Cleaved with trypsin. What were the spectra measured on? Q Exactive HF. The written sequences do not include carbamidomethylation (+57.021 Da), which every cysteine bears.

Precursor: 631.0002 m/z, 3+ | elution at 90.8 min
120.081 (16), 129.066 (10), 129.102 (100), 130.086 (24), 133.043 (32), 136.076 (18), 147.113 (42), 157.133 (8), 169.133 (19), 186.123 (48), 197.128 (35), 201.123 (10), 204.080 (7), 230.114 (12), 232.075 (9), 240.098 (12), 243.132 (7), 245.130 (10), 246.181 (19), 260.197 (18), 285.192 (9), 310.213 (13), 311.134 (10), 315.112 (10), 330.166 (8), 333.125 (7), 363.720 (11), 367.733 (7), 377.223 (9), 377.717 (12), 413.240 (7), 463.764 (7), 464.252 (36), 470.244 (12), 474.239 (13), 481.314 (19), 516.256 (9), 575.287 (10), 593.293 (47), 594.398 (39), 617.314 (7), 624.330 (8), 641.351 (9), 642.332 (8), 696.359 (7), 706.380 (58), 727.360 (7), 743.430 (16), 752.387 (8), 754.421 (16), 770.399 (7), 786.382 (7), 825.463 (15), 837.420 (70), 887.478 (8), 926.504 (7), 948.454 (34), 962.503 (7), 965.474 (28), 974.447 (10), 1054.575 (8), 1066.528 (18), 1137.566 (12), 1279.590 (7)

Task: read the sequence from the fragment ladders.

For precursor m/z 631.0002 and charge 3+: neutral mass 1889.979 Da.

In the y series, reading runs from the C-terminus and begins at water plus a proton (19.018):
y1 147.113: +128.095 = K
y2 246.181: +99.068 = V
y3 377.223: +131.042 = M
y4 464.252: +87.029 = S
y5 593.293: +129.041 = E
y6 706.380: +113.087 = L/I
y7 837.420: +131.040 = M
y8 965.474: +128.054 = Q
y9 1066.528: +101.054 = T
y10 1137.566: +71.038 = A
Mass difference, last y ion to MH+: 753.42 = an open gap

The b-ion series, read from the N-terminus, with a start of 1.007 (one proton):
b? 285.192: +284.185 = a gap, perhaps K + R
b? 481.314: +196.122 = a gap, perhaps P + V
b? 594.398: +113.084 = L/I
b? 754.421: +160.023 = C(+57.02)
b? 825.463: +71.042 = A
b? 926.504: +101.041 = T
b? 1054.575: +128.071 = Q

Reading, N- to C-terminus: {284.185}{196.122}LCATQMLESMVK (unresolved stretches are given as masses). Any L could be I.

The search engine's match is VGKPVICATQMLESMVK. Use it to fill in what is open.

- VGK: calculated 284.185, observed 284.185
- PV: calculated 196.121, observed 196.122
Peptide mass: 1889.978 Da (calculated).

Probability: 99%
Peak identities: 129.102 -> a2 | 130.086 -> y1-NH3 | 133.043 -> imm. C(cam) | 147.113 -> y1 | 169.133 -> PV-CO internal | 186.123 -> GK internal | 197.128 -> PV internal | 204.080 -> CA-CO internal | 230.114 -> TQ internal | 232.075 -> CA internal | 243.132 -> LE internal | 245.130 -> ML internal | 246.181 -> y2 | 285.192 -> b3 | 310.213 -> PVI internal | 315.112 -> CAT-H2O internal | 330.166 -> LES internal | 333.125 -> CAT internal | 377.223 -> y3 | 377.717 -> b7++ | 413.240 -> b8++ | 463.764 -> b9++ | 464.252 -> y4 | 470.244 -> PVIC internal | 474.239 -> y8-H2O++ | 481.314 -> b5 | 575.287 -> y5-H2O | 593.293 -> y5 | 594.398 -> b6 | 642.332 -> PVICAT internal | 706.380 -> y6 | 754.421 -> b7 | 825.463 -> b8 | 837.420 -> y7 | 926.504 -> b9 | 948.454 -> y8-NH3 | 965.474 -> y8 | 1054.575 -> b10 | 1066.528 -> y9 | 1137.566 -> y10 | 1279.590 -> y11-H2O